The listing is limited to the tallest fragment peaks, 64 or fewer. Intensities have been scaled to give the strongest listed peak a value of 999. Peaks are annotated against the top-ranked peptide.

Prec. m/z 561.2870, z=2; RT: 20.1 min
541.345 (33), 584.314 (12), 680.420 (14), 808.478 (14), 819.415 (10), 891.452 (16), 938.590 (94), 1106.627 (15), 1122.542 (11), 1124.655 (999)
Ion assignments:
mz,ion
891.452,y(9)+
Candidate sequences: {"MVASSEALSAR": "60%", "something unlisted": "40%"}
Precursor neutral mass: 1120.559 Da

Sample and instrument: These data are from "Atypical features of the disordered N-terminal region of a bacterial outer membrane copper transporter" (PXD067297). Source organism: Caulobacter vibrioides NA1000. Sample details: strain: NA1000; medium: PYE. Protein digestion was performed with trypsin. What were the spectra measured on? timsTOF Pro.